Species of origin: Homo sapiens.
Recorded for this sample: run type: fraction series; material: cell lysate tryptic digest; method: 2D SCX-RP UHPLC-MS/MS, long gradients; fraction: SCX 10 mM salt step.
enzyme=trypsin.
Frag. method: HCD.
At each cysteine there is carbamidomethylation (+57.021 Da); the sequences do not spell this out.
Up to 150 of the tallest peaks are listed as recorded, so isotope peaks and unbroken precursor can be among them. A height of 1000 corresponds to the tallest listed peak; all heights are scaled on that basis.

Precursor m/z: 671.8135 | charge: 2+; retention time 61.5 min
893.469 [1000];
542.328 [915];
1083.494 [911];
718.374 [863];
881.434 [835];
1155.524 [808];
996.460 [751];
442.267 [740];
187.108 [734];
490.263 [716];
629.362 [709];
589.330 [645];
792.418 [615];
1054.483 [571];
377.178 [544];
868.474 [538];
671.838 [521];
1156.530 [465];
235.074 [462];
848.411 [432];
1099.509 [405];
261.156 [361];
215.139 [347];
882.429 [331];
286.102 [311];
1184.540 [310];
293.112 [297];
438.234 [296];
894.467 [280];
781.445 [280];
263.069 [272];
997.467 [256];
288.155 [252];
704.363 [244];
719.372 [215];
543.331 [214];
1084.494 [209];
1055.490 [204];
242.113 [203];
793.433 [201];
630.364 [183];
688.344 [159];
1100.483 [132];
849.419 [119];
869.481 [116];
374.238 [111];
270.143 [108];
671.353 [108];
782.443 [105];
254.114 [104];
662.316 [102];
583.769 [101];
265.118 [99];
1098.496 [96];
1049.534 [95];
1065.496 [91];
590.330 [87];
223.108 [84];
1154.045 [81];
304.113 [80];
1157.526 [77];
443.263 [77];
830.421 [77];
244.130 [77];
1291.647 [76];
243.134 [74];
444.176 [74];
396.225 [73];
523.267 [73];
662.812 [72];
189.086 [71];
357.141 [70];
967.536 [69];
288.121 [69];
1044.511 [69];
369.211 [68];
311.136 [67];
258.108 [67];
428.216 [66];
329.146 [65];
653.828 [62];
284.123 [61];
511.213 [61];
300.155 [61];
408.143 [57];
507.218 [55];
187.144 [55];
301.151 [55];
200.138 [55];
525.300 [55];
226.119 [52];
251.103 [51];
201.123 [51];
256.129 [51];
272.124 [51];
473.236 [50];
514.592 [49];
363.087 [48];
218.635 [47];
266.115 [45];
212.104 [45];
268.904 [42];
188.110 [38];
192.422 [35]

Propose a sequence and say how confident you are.
ASTSDYQ(deam)VISDR 99%

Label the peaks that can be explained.
242.11 b(3)-H2O; 286.10 internal TSD-H2O; 304.11 internal TSD; 329.15 b(4)-H2O; 377.18 y(3); 444.18 b(5)-H2O; 473.24 y(4)-NH3; 490.26 y(4); 583.77 y(10)-H2O 2+; 589.33 y(5); 590.33 y(5) isotope; 718.37 y(6); 719.37 y(6) isotope; 881.43 y(7); 996.46 y(8); 997.47 y(8) isotope; 1083.49 y(9); 1084.49 y(9) isotope; 1184.54 y(10)

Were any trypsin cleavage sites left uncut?
None.

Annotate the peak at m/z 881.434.
The signal at m/z 881.434 corresponds to y(7), namely the last 7 residues (YQVISDR), charge 1+.